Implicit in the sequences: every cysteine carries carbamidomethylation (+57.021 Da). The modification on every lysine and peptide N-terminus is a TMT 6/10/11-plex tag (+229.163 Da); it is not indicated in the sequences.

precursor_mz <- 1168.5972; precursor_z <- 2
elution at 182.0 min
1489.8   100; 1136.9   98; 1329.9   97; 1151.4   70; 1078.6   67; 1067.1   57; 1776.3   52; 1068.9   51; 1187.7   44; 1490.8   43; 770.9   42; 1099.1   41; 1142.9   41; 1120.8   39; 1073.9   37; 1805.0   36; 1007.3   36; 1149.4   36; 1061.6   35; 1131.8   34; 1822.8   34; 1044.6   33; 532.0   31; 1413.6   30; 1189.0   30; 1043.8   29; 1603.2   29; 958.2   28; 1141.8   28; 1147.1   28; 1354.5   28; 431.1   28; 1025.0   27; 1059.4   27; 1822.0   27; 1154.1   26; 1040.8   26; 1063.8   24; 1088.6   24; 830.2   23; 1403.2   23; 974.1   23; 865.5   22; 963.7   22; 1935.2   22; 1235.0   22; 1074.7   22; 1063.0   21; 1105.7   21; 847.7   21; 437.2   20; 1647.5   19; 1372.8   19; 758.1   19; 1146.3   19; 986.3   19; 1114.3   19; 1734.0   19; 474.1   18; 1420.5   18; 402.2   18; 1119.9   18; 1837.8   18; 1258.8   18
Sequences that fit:
#1 TALPSFLDIAACPFADAQQA, 0.99
Modifications: only the fixed ones; Chemical formula: C102[13C]4H163N24[15N]O32S; Monoisotopic mass: 2335.1721 Da; Share of listed intensity explained: 26%; Source protein: HEAT repeat-containing protein 1 (PAPYR_595, A0ABQ8UVW5); Protein positions: 227-246; Measured neutral mass: 2335.180 Da; Specificity: one end was not made by the enzyme; Order not shown by the fragments: T1-A2, P4-I9, P13-F14, D16-A20
Peak labels:
m/z 402.2: b2
m/z 532.0: y5
m/z 1007.3: y9
m/z 1078.6: y10
m/z 1149.4: y11
m/z 1187.7: b9
m/z 1258.8: b10
m/z 1329.9: b11
m/z 1489.8: b12
m/z 1734.0: b14
m/z 1805.0: b15
m/z 1822.0: y17
m/z 1935.2: y18

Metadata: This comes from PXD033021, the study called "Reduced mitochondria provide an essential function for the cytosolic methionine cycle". The sample is from Paratrimastix pyriformis. The sample: material: cells; tmt channels: differential centrifugation subcellular fractions (LOPIT). The digesting enzyme was trypsin. Instrument used: Orbitrap Fusion. Fragmentation used: CID. The fragment scans are low resolution (about ±0.5 m/z).